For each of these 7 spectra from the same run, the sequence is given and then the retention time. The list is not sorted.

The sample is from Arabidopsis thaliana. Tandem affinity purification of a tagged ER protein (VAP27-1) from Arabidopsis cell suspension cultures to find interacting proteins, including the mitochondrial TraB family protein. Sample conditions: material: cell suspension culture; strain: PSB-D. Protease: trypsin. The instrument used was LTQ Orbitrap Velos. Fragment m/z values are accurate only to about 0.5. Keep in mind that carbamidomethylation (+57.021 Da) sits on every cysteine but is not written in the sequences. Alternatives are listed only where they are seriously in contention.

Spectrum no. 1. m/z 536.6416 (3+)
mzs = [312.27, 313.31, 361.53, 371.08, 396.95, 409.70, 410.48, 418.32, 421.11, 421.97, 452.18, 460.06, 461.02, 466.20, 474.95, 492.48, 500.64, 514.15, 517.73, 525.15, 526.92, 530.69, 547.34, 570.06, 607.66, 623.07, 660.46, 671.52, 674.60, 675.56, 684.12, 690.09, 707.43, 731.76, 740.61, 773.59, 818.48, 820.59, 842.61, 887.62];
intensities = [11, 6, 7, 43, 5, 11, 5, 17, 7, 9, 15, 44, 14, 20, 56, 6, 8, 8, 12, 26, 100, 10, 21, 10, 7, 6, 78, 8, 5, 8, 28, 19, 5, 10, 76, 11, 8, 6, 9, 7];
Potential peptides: {"KILDHNNIIAEVTK": "99%"}
Ions assigned: 361.53 b6^2, 418.32 b7^2, 474.95 b8^2, 492.48 y9-H2O^2, 530.69 p-H2O^3, 547.34 y5, 570.06 y10^2, 660.46 y6, 684.12 y12^2, 731.76 b13^2 or y13-H2O^2, 740.61 y13^2, 773.59 y7, 887.62 y8
tR = 21.8 min

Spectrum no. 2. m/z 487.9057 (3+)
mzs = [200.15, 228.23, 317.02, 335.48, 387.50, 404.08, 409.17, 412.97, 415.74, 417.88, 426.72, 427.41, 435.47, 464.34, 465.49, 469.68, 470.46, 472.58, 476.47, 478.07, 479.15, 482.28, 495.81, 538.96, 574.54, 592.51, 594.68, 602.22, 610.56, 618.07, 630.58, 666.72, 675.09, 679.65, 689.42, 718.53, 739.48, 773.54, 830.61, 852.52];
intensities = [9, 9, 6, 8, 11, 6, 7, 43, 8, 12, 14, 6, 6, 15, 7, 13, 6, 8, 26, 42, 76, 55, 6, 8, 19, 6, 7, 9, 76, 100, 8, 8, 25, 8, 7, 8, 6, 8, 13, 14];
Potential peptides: {"LKTECGYQFTSK": "99%"}
Ions assigned: 317.02 b5^2, 335.48 y3, 387.50 y6^2, 415.74 y7^2, 417.88 b7-H2O^2, 426.72 b7^2, 464.34 y4-H2O, 472.58 b4, 495.81 y8^2, 592.51 y5-H2O, 610.56 y5, 675.09 y11^2, 689.42 b6, 773.54 y6, 830.61 y7, 852.52 b7
tR = 18.9 min

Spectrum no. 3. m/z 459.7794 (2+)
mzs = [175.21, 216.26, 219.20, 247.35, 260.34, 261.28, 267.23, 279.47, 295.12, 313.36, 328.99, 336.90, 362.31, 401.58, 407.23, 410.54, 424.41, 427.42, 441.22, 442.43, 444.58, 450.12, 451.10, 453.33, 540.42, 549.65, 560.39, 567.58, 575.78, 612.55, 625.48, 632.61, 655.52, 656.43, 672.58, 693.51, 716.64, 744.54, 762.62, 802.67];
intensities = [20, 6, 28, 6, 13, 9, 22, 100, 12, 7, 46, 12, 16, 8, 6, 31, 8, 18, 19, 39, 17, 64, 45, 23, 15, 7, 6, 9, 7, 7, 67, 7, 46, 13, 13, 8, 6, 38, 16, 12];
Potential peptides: {"VFDLLRR": "98%"}
Ions assigned: 175.21 y1, 219.20 a2, 247.35 b2, 279.47 y4^2, 313.36 y2-H2O, 336.90 y5^2, 362.31 b3, 401.58 y6-H2O^2, 410.54 y6^2, 427.42 y3-NH3, 444.58 y3, 540.42 y4-NH3, 560.39 a5, 655.52 y5-NH3, 656.43 y5-NH3+i, 672.58 y5, 716.64 a6, 744.54 b6, 802.67 y6-NH3
tR = 22.8 min

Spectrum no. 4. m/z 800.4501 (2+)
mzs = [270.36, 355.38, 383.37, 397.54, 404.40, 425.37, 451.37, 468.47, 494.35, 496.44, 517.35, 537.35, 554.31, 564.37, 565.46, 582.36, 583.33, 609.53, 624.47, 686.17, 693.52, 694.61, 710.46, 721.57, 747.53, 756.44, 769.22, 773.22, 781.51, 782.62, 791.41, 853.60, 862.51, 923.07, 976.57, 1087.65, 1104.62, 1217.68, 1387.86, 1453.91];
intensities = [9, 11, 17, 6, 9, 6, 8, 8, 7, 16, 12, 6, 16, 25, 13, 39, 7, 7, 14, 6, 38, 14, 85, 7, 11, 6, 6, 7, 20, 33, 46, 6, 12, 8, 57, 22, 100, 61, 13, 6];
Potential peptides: {"VLGLIQNDTELSGLK": "99%"}
Ions assigned: 270.36 b3, 355.38 a4, 383.37 b4, 404.40 y4, 468.47 a5, 496.44 b5, 517.35 y5, 609.53 y11^2, 624.47 b6, 721.57 b7-NH3, 747.53 y7, 791.41 p-H2O^2, 853.60 b8, 862.51 y8, 976.57 y9, 1087.65 y10-NH3, 1104.62 y10, 1217.68 y11, 1387.86 y13, 1453.91 b14
tR = 25.9 min

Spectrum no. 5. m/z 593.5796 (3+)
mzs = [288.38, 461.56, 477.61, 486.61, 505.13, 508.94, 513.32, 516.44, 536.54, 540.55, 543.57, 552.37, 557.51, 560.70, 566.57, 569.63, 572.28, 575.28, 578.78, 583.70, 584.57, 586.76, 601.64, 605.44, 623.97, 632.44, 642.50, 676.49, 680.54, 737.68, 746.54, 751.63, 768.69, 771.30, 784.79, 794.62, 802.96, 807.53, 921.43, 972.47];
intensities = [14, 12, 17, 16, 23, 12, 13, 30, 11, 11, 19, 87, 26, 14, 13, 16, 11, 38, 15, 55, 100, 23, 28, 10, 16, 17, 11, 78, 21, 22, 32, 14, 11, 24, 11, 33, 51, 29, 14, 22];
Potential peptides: {"HCQSEESNMCDLLR": "99%"}
Ions assigned: 288.38 y2, 461.56 y7^2, 505.13 y8^2, 513.32 b4, 516.44 y4, 552.37 b9^2, 569.63 y9^2, 632.44 b10^2, 676.49 y5, 746.54 b12^2, 771.30 b6, 802.96 b13^2, 807.53 y6, 921.43 y7, 972.47 b8
tR = 21.8 min

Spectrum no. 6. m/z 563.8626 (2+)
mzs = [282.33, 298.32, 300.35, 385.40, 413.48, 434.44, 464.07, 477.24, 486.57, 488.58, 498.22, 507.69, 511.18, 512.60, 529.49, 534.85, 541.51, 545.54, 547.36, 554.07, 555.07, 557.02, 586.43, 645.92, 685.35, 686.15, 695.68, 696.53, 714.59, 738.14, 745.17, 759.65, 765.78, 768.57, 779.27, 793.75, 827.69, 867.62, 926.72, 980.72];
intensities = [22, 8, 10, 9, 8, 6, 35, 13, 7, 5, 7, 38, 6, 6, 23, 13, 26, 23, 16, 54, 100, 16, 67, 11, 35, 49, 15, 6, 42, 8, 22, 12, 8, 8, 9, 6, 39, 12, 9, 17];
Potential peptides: {"LSVLKPQTLK": "99%"}
Ions assigned: 282.33 b3-H2O, 300.35 b3, 385.40 a4, 413.48 b4, 434.44 b8^2, 464.07 y8^2, 507.69 y9^2, 541.51 b5, 555.07 p-H2O^2, 586.43 y5, 714.59 y6, 827.69 y7, 867.62 b8, 926.72 y8, 980.72 b9
tR = 20.1 min

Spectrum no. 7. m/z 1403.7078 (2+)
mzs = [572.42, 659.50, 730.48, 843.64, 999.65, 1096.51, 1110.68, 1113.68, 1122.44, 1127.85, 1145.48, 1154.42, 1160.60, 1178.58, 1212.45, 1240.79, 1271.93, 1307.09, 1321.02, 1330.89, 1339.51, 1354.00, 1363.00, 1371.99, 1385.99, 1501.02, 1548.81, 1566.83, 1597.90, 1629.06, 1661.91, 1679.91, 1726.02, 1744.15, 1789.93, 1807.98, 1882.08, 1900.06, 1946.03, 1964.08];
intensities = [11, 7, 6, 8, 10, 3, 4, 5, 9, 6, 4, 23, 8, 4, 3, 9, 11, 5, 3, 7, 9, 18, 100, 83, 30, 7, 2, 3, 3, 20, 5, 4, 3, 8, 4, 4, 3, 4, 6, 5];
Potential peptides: {"EAPSDM(+15.99)QCKDKFLLQGVIASPGVTAK": "99%"}
Ions assigned: 572.42 y6, 659.50 y7, 730.48 y8, 843.64 y9, 999.65 y11, 1110.68 y12-NH3, 1127.85 y12, 1154.42 y21^2, 1160.60 b10-H2O, 1178.58 b10, 1240.79 y13, 1339.51 y25^2, 1354.00 y14, 1501.02 y15, 1548.81 b13-H2O, 1566.83 b13, 1629.06 y16, 1661.91 b14-H2O, 1679.91 b14, 1726.02 y17-H2O, 1744.15 y17, 1789.93 b15-H2O, 1807.98 b15, 1946.03 b17-H2O, 1964.08 b17
tR = 23.5 min